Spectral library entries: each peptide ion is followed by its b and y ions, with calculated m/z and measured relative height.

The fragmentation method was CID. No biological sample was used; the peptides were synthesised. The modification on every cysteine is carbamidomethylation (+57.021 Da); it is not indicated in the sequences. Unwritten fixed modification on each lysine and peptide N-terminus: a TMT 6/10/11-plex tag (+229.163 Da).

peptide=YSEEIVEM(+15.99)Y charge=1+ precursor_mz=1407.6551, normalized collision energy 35
480.266(3) <b(2)>
609.308(13) <b(3)>
738.351(50) <b(4)>
851.435(68) <b(5)>
950.503(85) <b(6)>
1079.546(100) <b(7)>
1226.581(37) <b(8)>

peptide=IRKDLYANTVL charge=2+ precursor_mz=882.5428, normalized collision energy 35
343.254(2) <b(1)>
499.355(2) <b(2)>
542.866(6) <b(5)^2+>
624.397(20) <b(6)^2+>
659.916(24) <b(7)^2+>
680.361(3) <y(6)>
711.419(2) <y(10)^2+>
716.937(76) <b(8)^2+>
767.461(100) <b(9)^2+>
793.445(7) <y(7)>
816.995(74) <b(10)^2+>
856.613(3) <b(3)>
971.640(35) <b(4)>
1084.724(3) <b(5)>
1247.788(4) <b(6)>
1265.730(1) <y(9)>
1318.825(5) <b(7)>
1432.868(3) <b(8)>
1533.915(1) <b(9)>

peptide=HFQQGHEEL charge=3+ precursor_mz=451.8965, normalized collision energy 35
257.652(4) <b(2)^2+>
321.682(40) <b(3)^2+>
367.229(44) <b(1)>
385.711(16) <b(4)^2+>
414.222(44) <b(5)^2+>
420.696(4) <y(7)^2+>
482.751(64) <b(6)^2+>
494.230(20) <y(8)^2+>
514.298(20) <b(2)>
547.272(84) <b(7)^2+>
584.267(12) <y(5)>
611.794(100) <b(8)^2+>
642.356(8) <b(3)>
712.326(16) <y(6)>
827.436(8) <b(5)>

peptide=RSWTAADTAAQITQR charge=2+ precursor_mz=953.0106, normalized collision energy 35
386.271(4) <b(1)>
404.225(2) <y(3)>
473.303(2) <b(2)>
509.269(5) <b(7)^2+>
517.309(2) <y(4)>
595.312(1) <b(9)^2+>
630.830(4) <b(10)^2+>
645.368(1) <y(5)>
659.383(3) <b(3)>
694.860(12) <b(11)^2+>
716.405(3) <y(6)>
716.863(2) <y(13)^2+>
751.402(4) <b(12)^2+>
760.430(2) <b(4)>
787.442(5) <y(7)>
801.925(3) <b(13)^2+>
831.467(2) <b(5)>
865.955(14) <b(14)^2+>
888.490(100) <y(8)>
902.505(5) <b(6)>
1003.517(5) <y(9)>
1017.531(95) <b(7)>
1074.554(4) <y(10)>
1118.579(2) <b(8)>
1145.591(4) <y(11)>
1189.616(2) <b(9)>
1246.639(3) <y(12)>
1260.653(3) <b(10)>
1388.712(3) <b(11)>
1432.718(4) <y(13)>
1501.796(5) <b(12)>
1519.750(9) <y(14)>
1730.902(5) <b(14)>

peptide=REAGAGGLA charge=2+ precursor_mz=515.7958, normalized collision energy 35
203.139(4) <y(2)>
317.182(5) <y(4)>
322.190(12) <b(4)^2+>
357.708(10) <b(5)^2+>
386.271(21) <b(1)>
388.219(3) <y(5)>
414.730(100) <b(7)^2+>
445.241(6) <y(6)>
471.272(96) <b(8)^2+>
586.351(4) <b(3)>
643.372(3) <b(4)>
645.320(2) <y(8)>
714.410(5) <b(5)>
771.431(5) <b(6)>
828.453(26) <b(7)>
941.537(2) <b(8)>

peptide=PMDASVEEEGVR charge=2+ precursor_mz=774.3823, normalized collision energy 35
331.209(16) <y(3)>
458.263(8) <b(2)>
460.251(16) <y(4)>
573.290(96) <b(3)>
589.294(19) <y(5)>
644.328(9) <b(4)>
718.337(5) <y(6)>
731.360(11) <b(5)>
817.405(4) <y(7)>
830.428(14) <b(6)>
904.437(9) <y(8)>
959.471(27) <b(7)>
975.474(100) <y(9)>
1088.513(23) <b(8)>
1090.501(12) <y(10)>
1217.556(20) <b(9)>
1221.542(5) <y(11)>
1274.577(9) <b(10)>
1373.646(11) <b(11)>

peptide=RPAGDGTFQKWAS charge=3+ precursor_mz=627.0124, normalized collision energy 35
306.195(2) <b(4)^2+>
363.166(4) <y(3)>
363.708(100) <b(5)^2+>
386.271(4) <b(1)>
392.219(2) <b(6)^2+>
442.743(5) <b(7)^2+>
498.279(4) <y(6)^2+>
516.277(13) <b(8)^2+>
548.803(4) <y(7)^2+>
554.361(4) <b(3)>
577.314(11) <y(8)^2+>
580.307(20) <b(9)^2+>
611.383(9) <b(4)>
720.424(15) <y(4)>
726.410(5) <b(5)>
747.383(4) <y(12)^2+>
758.935(36) <b(10)^2+>
783.431(5) <b(6)>
848.483(7) <y(5)>
851.975(5) <b(11)^2+>
884.479(4) <b(7)>
995.551(4) <y(6)>
1031.547(2) <b(8)>
1153.620(24) <y(8)>

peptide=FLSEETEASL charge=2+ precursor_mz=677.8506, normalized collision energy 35
219.134(26) <y(2)>
290.171(17) <y(3)>
377.239(17) <b(1)>
419.214(9) <y(4)>
490.323(13) <b(2)>
520.261(13) <y(5)>
577.355(9) <b(3)>
649.304(52) <y(6)>
706.397(9) <b(4)>
835.440(26) <b(5)>
936.488(30) <b(6)>
1065.530(65) <b(7)>
1136.567(100) <b(8)>

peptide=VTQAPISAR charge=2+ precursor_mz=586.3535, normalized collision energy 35
175.119(7) <y(1)>
246.156(2) <y(2)>
329.239(36) <b(1)>
333.188(3) <y(3)>
430.286(13) <b(2)>
446.272(2) <y(4)>
543.325(28) <y(5)>
558.345(31) <b(3)>
614.362(20) <y(6)>
629.382(68) <b(4)>
726.435(7) <b(5)>
742.421(19) <y(7)>
839.519(37) <b(6)>
843.468(100) <y(8)>
926.551(18) <b(7)>
997.588(20) <b(8)>